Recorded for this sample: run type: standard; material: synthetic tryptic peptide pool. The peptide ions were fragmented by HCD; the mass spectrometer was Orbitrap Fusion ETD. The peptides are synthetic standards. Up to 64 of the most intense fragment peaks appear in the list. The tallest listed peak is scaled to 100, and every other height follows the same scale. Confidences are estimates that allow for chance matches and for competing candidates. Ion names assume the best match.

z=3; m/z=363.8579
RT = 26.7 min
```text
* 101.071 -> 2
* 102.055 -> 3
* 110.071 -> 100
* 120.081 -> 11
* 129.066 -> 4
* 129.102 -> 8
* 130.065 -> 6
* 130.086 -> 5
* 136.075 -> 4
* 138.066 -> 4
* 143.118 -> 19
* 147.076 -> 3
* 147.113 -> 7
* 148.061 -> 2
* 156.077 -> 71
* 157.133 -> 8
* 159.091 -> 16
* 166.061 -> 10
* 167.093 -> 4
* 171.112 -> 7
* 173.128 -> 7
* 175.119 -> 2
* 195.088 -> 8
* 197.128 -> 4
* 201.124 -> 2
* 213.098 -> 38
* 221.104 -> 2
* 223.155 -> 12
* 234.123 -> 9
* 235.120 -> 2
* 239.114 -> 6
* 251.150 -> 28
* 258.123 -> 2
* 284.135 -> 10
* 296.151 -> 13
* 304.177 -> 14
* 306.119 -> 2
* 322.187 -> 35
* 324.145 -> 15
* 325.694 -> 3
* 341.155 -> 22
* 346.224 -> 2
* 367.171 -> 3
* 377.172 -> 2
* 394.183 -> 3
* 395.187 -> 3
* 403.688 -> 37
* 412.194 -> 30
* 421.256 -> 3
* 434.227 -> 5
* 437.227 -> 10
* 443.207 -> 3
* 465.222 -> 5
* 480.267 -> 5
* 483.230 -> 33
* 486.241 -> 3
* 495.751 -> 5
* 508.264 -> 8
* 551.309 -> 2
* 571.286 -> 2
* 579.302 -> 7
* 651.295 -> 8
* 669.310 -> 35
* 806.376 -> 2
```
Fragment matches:
156.077: y1
213.098: y2
284.135: y3
341.155: y4
412.194: y5
483.230: y6
669.310: y7
806.376: y8
403.688: y8^2+
495.751: y10^2+
171.112: b2
421.256: b4
138.066: y1-H2O
195.088: y2-H2O
143.118: a2
101.071: internal-AG-CO
129.066: internal-AG
223.155: internal-LH-CO
251.150: internal-LH
258.123: internal-WA
296.151: internal-HW-CO
322.187: internal-ALH
324.145: internal-HW
395.187: internal-HWA
437.227: internal-LHW
508.264: internal-ALHW
110.071: imm(H)
159.091: imm(W)
Likeliest peptide: VALHWAAGAGH, high, 99%
Formula: C50H72N16O12; Precursor error: +0.3 ppm; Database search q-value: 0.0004; Neutral mass: 1088.552 Da; Order taken from the database: none